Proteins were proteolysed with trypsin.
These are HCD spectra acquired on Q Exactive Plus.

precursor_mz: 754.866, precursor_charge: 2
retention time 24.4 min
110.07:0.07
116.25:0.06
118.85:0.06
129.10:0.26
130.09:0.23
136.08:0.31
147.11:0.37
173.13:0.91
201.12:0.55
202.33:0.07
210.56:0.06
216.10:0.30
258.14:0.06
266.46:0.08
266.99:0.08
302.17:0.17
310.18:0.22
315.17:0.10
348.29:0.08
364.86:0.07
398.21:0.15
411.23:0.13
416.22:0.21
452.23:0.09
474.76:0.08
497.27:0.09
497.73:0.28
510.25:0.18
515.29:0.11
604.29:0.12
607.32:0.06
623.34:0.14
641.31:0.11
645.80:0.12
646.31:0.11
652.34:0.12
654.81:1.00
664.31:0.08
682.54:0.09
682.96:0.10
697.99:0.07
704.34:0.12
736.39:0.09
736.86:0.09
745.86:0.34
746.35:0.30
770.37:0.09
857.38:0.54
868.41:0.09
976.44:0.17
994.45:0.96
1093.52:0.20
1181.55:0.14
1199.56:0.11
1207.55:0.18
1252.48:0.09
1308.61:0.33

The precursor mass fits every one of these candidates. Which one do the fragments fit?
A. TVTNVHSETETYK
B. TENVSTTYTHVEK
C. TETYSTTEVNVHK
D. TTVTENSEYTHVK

A. A count of matched b and y ions gives 21 for A, 2 for B, 3 for C and 6 for D.

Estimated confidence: 0.99
Annotated peaks: 654.81 (y11++) | 994.45 (y8+) | 173.13 (a2+) | 201.12 (b2+) | 857.38 (y7+) | 147.11 (y1+) | 745.86 (precursor-H2O++) | 1308.61 (y11+) | 136.08 (immonium Y) | 746.35 (precursor-NH3++) | 216.10 (internal-TN) | 497.73 (y8++) | 129.10 (y1-H2O+) | 130.09 (y1-NH3+) | 310.18 (y2+) | 416.22 (b4+) | 1093.52 (y9+) | 1207.55 (y10+) | 976.44 (y8-H2O+) | 302.17 (b3+) | 398.21 (b4-H2O+) | 1181.55 (b11-H2O+) | 411.23 (y3+) | 645.80 (y11-H2O++) | 652.34 (b6+) | 604.29 (y10++) | 704.34 (y12++) | 641.31 (y5+) | 1199.56 (b11+) | 515.29 (b5+) | 315.17 (internal-VTN) | 770.37 (y6+) | 868.41 (b8+) | 452.23 (internal-TNVH) | 497.27 (b5-H2O+) | 110.07 (immonium H)